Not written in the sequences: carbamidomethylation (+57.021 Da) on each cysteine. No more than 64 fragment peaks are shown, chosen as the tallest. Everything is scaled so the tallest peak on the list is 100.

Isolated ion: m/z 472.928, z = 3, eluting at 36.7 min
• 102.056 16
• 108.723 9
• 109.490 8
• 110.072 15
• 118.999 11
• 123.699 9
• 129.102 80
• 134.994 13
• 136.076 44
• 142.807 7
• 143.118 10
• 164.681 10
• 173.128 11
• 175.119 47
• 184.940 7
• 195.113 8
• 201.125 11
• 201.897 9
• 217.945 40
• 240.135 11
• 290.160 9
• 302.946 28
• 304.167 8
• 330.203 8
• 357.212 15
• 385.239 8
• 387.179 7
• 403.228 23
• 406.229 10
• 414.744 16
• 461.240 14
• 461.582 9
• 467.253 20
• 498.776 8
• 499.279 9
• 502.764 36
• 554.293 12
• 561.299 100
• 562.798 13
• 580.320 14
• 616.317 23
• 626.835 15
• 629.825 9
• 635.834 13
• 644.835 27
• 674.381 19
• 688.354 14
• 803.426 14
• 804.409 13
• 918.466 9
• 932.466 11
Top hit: KEVKEELSAVER (99%)
Theoretical neutral mass: 1415.7620 Da | Bond coverage: 9 of 11 | Neutral mass: 1415.762 Da | Stretches of unproven order: S8-A9, V10-E11
Peaks accounted for:
E immonium: 102.056
y(1)+: 175.119
b(2)-H2O+: 240.135
b(3)+: 357.212
y(3)+: 403.228
p-NH3+++: 467.253
b(9)-H2O++: 498.776
b(9)-H2O++ M+1: 499.279
y(5)+: 561.299
y(10)++: 580.320
y(11)-H2O++: 635.834
y(11)++: 644.835
y(6)+: 674.381
y(7)+: 803.426
y(8)+: 932.466

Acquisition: The sample under study is from Homo sapiens. Peptides were generated by digestion with trypsin. Precursors were fragmented using HCD; instrument: Q Exactive HF.